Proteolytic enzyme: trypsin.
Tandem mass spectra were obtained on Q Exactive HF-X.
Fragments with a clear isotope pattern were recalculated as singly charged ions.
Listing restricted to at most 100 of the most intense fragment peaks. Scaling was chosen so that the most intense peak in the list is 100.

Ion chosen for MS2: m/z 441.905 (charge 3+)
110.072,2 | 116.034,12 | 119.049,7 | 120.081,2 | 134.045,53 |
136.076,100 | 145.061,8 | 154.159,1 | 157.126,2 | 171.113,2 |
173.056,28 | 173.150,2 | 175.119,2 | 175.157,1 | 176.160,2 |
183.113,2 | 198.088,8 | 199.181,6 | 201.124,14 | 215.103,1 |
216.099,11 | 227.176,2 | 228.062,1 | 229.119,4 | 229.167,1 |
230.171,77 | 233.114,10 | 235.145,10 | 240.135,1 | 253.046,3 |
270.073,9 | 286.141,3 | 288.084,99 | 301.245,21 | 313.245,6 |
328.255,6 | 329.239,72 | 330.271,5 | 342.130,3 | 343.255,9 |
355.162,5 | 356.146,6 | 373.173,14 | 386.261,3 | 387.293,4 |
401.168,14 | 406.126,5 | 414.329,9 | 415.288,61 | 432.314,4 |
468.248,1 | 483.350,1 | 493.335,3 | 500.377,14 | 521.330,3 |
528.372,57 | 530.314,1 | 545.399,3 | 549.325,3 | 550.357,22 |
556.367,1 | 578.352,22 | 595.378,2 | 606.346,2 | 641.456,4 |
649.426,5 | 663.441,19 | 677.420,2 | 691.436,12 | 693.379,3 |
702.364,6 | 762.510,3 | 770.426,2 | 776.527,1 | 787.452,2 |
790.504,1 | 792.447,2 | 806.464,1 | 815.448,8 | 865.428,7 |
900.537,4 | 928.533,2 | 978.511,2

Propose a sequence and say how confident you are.
DGDILGK[TMT6plex]YVD
How sure: 99%

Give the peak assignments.
immonium Y at 136.076, b3 at 288.084, intact tag at 230.171, internal LGK[TMT6plex] at 528.372, y1 at 134.045, b2 at 173.056, internal GK[TMT6plex]Y at 578.352, a4 at 373.173, b4 at 401.168, internal LGK[TMT6plex]Y at 691.436, y1-H2O at 116.034, y2 at 233.114, b3-H2O at 270.073, a2 at 145.061, internal ILGK[TMT6plex] at 641.456, a7 at 900.537, internal GDI at 286.141, b7 at 928.533, internal GK[TMT6plex]YV at 677.420, y5-H2O at 792.447, y2-H2O at 215.103

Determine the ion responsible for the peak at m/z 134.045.
Peak m/z 134.045 -> y1: the last residue (D), charge 1+.